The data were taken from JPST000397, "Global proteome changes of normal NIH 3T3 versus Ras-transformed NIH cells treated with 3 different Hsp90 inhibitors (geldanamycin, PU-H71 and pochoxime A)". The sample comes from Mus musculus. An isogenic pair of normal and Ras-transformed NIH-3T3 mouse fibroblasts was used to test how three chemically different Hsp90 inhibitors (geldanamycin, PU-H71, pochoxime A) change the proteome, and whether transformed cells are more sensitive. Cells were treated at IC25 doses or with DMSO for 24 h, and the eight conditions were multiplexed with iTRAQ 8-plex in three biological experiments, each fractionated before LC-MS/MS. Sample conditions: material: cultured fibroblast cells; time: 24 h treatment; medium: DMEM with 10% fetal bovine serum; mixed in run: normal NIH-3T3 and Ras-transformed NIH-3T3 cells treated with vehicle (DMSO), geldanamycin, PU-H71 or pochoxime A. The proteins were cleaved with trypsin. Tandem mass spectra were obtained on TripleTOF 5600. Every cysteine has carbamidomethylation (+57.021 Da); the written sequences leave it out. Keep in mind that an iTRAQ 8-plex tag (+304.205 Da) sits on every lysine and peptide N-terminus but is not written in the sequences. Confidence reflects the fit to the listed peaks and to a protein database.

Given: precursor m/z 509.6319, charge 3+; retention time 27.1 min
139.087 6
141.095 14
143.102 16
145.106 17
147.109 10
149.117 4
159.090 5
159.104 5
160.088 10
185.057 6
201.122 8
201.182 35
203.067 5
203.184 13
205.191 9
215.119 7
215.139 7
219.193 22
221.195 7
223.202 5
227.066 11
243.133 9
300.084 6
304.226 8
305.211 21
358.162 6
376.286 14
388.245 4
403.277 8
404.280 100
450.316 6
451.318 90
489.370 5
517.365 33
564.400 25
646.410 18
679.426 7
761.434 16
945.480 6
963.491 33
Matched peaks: 451.318 y1; 564.400 y2; 679.426 y3; 404.280 b1; 517.365 b2; 646.410 b3; 761.434 b4; 963.491 b6; 945.480 b6-H2O; 376.286 a1; 489.370 a2; 185.057 DS-H2O internal; 203.067 DS internal; 215.139 LE-CO internal; 243.133 LE internal; 358.162 LED internal; 305.211 tag ion
Potential peptides:
* VLEDSDLK | 99%
Matched intensity: 63% | Cleavages seen: 7 of 7 | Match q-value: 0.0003 | Source protein: Endoplasmic reticulum chaperone BiP (Hspa5, P20029) | Residues: 346-353 | Stretches of unproven order: none